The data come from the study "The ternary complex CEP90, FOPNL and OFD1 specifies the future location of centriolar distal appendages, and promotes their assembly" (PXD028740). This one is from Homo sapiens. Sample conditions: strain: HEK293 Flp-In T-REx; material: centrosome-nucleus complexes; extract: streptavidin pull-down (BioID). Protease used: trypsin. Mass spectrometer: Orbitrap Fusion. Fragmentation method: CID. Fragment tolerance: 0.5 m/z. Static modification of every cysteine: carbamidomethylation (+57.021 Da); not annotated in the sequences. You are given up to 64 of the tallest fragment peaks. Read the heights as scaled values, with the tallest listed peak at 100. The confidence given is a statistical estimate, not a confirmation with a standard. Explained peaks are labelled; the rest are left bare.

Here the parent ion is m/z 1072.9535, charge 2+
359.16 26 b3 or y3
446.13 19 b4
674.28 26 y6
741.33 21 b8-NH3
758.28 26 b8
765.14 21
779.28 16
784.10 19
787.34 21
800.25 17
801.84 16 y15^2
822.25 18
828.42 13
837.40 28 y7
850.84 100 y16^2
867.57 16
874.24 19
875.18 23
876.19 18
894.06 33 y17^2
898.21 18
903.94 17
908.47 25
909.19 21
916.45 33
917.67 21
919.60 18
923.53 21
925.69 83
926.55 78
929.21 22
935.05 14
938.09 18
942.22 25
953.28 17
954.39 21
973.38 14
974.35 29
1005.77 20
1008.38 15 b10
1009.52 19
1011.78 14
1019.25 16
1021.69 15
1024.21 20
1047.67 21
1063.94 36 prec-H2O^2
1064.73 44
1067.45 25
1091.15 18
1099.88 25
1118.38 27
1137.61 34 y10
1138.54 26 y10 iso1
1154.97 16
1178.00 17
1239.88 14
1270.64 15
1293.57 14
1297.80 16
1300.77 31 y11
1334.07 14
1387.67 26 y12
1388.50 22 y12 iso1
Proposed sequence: QDDSPSGASYGQDYDLSPSR
Confidence: fairly confident
Other contenders: none
Mods: none
Elemental formula: C88H129N25O38
Theoretical neutral mass: 2143.8930 Da
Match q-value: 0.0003
From protein: Cyclin-dependent kinase 12 (CDK12, Q9NYV4)
Organism: Homo sapiens
Order not fixed by the main ion series: Q1-D3, S6-A8, G11-D13, D15-R20